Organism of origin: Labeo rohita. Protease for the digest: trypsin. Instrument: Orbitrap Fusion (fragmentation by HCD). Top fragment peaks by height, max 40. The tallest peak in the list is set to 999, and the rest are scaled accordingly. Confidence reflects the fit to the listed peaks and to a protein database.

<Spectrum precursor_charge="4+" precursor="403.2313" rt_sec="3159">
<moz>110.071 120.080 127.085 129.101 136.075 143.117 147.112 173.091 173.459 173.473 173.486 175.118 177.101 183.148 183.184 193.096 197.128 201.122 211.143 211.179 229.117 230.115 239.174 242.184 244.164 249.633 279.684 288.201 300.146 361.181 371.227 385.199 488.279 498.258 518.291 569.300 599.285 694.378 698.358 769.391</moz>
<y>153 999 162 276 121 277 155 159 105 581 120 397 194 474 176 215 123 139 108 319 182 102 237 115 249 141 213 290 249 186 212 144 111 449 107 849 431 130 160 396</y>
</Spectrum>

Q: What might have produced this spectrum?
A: {"LKEIFPIAVTHADR": "99%"}

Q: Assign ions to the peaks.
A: imm(F) (120.080), y5 (599.285), y1 (175.118), y7 (769.391), y5 2+ (300.146), b3 (371.227), y3 (361.181), y6 (698.358), imm(H) (110.071), y7 2+ (385.199), b2 (242.184), internal KEIF (518.291)